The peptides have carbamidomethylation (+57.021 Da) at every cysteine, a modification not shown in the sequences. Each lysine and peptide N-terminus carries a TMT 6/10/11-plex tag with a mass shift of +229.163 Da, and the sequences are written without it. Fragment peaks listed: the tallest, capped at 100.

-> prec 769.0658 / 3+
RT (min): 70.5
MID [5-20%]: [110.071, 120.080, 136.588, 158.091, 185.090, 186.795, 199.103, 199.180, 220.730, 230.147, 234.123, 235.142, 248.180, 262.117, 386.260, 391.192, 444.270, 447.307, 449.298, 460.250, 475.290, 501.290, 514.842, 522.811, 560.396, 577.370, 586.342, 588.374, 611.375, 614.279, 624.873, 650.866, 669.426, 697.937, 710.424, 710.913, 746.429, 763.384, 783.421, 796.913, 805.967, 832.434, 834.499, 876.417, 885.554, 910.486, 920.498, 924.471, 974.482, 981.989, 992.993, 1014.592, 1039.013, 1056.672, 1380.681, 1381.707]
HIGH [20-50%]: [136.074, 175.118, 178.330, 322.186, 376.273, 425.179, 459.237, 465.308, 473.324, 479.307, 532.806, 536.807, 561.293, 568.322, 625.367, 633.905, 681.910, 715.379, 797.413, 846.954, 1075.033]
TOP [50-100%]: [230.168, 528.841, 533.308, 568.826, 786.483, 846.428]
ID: NDAKNAVEEYVYEFR
Assignment confidence: 0.99
PTMs: only the fixed ones
Precursor error: -1.6 ppm
Intensity explained: 23%
Protein match: Heat shock protein 105 kDa (HSPH1, Q92598)
Organism: Homo sapiens
Precursor neutral mass: 2304.176 Da
Peak annotations:
  120.080 Imm-F
  136.074 Imm-Y
  158.091 y1-NH3
  175.118 y1
  230.168 whole tag
  322.186 y2
  444.270 b4++
  459.237 b2
  501.290 b5++
  536.807 b6++
  586.342 b7++
  650.866 b8++
  715.379 b9++
  763.384 p-NH3+++
  796.913 b10++
  876.417 y6

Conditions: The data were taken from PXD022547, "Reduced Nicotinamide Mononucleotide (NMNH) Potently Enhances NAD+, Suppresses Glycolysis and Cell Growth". organism=Homo sapiens. Experimental condition: material: cultured cells. The protein sample was treated with trypsin for digestion. The measurements used Orbitrap Fusion Lumos as the mass spectrometer and HCD for fragmentation.